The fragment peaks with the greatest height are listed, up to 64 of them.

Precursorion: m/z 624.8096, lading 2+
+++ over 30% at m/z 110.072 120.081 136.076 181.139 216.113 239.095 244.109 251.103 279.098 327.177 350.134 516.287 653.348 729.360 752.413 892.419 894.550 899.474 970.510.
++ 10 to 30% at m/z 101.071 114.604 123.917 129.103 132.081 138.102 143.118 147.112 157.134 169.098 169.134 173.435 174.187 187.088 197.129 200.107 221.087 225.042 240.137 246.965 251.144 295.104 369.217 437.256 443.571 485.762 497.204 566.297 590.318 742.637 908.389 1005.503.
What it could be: {"DYAFVHFTSR[Label:13C(6)]": "99%"}
Elemental formula: C52[13C]6H79N15O16
Calculated monoisotopic mass: 1247.6031 Da
Organism: Homo sapiens
Ions assigned: 251.10 -> a_2 | 279.10 -> b_2 | 653.35 -> y_5 | 350.13 -> b_3 | 120.08 -> immonium F | 752.41 -> y_6 | 136.08 -> immonium Y | 110.07 -> immonium H | 516.29 -> y_4 | 970.51 -> y_8 | 899.47 -> y_7 | 327.18 -> y_5²⁺ | 181.14 -> y_1 | 485.76 -> y_8²⁺ | 497.20 -> b_4 | 369.22 -> y_3 | 251.14 -> y_2-NH3

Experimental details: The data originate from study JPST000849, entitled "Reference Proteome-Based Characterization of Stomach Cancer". Biological source: Homo sapiens. Conditions of this sample: strain: SNU-1; material: cells; health: stomach cancer; fraction: fraction 7. Digestion of the proteins employed trypsin. The spectra come from Q Exactive, and fragmentation was by HCD.